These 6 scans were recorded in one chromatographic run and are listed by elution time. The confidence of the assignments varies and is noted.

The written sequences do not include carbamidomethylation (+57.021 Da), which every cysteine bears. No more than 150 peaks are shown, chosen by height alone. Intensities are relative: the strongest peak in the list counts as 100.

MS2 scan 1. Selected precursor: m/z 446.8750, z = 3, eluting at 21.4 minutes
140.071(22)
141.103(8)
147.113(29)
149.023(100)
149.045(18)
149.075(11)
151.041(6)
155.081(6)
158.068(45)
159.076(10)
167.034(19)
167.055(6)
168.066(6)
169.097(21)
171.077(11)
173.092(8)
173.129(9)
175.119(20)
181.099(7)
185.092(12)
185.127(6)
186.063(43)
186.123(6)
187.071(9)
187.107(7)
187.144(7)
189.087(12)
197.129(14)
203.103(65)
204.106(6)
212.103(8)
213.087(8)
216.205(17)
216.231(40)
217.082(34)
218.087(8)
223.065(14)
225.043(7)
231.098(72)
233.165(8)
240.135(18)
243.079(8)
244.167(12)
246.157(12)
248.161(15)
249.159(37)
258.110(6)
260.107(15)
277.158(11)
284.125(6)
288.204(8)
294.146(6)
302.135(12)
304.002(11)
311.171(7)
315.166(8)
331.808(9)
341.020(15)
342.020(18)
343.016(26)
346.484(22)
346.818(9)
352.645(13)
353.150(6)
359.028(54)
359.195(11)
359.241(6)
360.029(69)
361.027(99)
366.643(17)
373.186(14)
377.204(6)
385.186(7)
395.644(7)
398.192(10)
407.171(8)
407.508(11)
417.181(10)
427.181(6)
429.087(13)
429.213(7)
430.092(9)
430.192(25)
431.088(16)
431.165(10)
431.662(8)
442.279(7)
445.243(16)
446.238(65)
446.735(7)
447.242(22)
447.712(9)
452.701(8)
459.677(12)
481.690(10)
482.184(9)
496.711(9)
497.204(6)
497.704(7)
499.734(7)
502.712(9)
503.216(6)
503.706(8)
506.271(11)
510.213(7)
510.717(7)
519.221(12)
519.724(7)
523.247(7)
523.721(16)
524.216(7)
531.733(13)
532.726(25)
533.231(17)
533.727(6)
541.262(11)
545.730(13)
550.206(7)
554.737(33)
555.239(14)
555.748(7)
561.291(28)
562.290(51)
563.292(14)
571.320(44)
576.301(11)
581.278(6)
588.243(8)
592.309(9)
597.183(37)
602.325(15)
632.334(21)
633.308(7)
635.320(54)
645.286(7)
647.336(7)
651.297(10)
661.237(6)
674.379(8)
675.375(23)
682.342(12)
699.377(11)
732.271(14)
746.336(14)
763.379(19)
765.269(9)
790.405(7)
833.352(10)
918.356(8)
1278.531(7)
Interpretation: YLASASTM[+15.9949]DHAR
Estimated confidence: good
Lower-ranked matches: none in contention
Molecular formula: C55H87N17O20S
Theoretical neutral mass: 1337.6034 Da
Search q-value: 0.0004
Ion assignments:
175.12 y1
246.16 y2
645.29 y5
746.34 y6
833.35 y7
417.18 y7++
452.70 y8++
531.73 y10++
277.16 b2
506.27 b5
581.28 y5-CH4SO
385.19 y7-CH4SO++
499.73 y10-CH4SO++
249.16 a2

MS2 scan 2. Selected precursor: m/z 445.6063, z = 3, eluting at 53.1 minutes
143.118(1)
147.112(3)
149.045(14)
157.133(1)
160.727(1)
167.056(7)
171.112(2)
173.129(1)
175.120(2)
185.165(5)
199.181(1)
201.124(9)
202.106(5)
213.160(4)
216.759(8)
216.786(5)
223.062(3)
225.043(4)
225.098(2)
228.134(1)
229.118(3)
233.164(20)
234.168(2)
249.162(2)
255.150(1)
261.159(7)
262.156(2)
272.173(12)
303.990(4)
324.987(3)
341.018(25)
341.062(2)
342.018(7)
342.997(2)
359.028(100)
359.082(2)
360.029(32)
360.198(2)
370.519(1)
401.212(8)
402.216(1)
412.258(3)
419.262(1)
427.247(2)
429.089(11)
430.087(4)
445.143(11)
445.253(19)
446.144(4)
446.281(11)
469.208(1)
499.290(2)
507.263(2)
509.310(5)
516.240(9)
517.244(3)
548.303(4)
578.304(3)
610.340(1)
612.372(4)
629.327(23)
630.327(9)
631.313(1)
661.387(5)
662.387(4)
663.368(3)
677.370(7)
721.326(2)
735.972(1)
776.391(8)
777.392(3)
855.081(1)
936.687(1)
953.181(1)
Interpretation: GKLEAIITPPPAK
Estimated confidence: tentative
Lower-ranked matches: none in contention
Ion assignments:
147.11 y1
412.26 y4
509.31 y5
499.29 b5
612.37 b6
201.12 y2-NH3

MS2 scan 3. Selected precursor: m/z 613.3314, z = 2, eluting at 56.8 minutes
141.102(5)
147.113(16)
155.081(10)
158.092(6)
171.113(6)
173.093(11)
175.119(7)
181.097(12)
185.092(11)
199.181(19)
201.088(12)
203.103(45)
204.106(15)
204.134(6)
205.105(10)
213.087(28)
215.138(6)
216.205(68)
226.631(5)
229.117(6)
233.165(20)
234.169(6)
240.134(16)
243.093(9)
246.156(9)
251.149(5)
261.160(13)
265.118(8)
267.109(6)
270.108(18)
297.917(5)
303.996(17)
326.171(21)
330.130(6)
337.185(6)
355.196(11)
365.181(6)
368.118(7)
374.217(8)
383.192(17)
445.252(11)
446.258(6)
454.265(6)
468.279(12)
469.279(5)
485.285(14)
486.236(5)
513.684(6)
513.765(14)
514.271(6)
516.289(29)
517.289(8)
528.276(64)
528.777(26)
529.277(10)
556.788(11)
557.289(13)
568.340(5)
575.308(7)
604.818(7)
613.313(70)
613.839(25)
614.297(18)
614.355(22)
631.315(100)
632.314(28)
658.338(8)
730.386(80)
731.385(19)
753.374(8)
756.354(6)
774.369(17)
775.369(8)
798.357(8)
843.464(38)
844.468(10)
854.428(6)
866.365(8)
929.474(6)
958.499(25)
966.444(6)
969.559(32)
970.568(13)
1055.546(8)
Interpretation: none found

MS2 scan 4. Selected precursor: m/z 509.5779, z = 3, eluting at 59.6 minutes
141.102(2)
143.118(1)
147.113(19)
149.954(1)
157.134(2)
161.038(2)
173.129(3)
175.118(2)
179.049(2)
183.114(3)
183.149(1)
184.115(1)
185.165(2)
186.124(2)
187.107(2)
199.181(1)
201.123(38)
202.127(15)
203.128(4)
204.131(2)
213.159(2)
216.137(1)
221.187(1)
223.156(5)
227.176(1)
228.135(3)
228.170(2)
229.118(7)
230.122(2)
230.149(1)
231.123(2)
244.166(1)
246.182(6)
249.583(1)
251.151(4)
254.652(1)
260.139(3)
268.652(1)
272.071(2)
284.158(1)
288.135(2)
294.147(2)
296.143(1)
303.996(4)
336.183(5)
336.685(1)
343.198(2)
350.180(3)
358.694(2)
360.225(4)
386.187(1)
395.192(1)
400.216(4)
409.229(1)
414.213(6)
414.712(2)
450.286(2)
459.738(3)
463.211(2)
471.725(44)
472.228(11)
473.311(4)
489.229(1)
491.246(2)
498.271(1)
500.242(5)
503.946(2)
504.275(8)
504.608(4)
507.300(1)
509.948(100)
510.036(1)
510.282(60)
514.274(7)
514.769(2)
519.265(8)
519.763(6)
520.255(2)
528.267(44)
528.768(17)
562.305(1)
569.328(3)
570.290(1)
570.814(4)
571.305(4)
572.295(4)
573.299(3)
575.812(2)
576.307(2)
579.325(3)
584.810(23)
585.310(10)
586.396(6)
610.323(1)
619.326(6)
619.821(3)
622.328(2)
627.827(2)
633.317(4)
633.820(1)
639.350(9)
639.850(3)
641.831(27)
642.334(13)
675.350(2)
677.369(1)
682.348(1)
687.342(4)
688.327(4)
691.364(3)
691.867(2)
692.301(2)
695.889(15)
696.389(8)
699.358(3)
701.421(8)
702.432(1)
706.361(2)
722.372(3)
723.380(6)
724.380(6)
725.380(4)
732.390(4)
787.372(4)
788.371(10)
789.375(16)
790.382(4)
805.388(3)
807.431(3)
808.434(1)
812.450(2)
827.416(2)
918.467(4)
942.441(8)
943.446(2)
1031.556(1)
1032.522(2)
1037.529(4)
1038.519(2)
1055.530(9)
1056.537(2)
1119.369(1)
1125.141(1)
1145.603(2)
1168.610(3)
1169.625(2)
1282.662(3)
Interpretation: none found
Seems to contain ions of: HLREYQDLLNVK (3+, m/z 509.95): y1 147.11, y2 246.18, b2 251.15, y3 360.23, y4 473.31, y5 586.40, b5 699.36, y6 701.42, b6 827.42, b7 942.44, b8 1055.53, b9 1168.61, b10 1282.66

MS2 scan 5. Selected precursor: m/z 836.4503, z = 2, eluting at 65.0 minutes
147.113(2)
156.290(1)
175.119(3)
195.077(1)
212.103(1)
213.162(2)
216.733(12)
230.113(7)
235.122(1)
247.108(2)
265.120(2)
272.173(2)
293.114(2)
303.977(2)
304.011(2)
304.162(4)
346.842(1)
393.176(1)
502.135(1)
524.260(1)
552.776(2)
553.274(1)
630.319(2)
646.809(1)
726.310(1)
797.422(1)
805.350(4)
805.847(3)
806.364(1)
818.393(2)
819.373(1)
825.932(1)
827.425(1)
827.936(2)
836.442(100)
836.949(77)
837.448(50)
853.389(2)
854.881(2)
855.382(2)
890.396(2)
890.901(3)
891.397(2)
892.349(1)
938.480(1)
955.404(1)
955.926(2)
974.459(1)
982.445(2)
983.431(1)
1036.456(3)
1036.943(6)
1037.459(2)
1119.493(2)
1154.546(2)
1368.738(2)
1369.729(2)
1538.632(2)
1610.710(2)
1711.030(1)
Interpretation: not identified

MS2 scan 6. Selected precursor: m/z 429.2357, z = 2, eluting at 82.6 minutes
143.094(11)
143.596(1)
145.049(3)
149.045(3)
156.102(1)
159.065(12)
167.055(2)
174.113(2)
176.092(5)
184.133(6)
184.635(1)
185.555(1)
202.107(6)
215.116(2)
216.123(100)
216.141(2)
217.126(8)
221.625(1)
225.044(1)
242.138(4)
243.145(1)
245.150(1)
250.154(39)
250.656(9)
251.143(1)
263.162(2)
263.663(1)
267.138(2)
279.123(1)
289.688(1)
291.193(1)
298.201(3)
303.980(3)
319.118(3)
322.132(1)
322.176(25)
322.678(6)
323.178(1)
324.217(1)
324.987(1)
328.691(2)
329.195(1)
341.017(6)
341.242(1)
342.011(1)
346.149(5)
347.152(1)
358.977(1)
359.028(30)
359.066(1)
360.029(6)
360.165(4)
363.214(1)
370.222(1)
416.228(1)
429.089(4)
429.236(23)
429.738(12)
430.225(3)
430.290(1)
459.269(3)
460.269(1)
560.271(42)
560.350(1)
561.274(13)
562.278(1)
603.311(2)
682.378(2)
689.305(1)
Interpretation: not identified

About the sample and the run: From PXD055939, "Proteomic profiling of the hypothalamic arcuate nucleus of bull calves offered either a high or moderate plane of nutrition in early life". Sample species: Bos taurus. Tissue homogenised with beads, protein extracted and digested with the PreOmics iST kit; peptides in 3% acetonitrile/0.1% formic acid analysed by label-free nanoLC-MS/MS on an M-Class UPLC coupled to a Q Exactive HF-X; MaxQuant/Andromeda search. Recorded for this sample: material: hypothalamic arcuate nucleus. The digest was prepared with trypsin. Fragmentation = HCD.